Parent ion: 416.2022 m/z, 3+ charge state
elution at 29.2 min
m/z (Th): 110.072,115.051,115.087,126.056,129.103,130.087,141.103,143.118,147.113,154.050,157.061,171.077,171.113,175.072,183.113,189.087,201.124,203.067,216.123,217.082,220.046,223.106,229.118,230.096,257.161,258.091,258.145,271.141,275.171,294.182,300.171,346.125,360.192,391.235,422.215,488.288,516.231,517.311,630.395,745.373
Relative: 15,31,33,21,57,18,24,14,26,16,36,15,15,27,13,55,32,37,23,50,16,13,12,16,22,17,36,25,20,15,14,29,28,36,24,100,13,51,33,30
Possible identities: {"SDGK[+114.0429]PC[+57.0215]PPFK": "99%"}
Mods: a diglycine remnant of ubiquitin on K4 and carbamidomethylation on C6 | Calculated monoisotopic mass: 1245.5812 Da | Cleavages seen: 6 of 9 | Protein: Replication factor C subunit 4 (RFC4, P35249) | Protein positions: 136-145 | Stretches of unproven order: S1-D2, G3-K4, P5-C6
Annotation: y1 at 147.11, y2 at 294.18, y3 at 391.24, y4 at 488.29, y6 at 745.37, b2 at 203.07, y1-H2O at 129.10, y1-NH3 at 130.09, a2 at 175.07

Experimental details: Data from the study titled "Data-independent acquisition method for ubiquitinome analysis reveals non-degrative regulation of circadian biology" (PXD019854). Organism: Homo sapiens. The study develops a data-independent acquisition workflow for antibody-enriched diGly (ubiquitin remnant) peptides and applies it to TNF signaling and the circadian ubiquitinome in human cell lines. enzyme=trypsin. The instrument was Q Exactive, and the fragmentation method was HCD.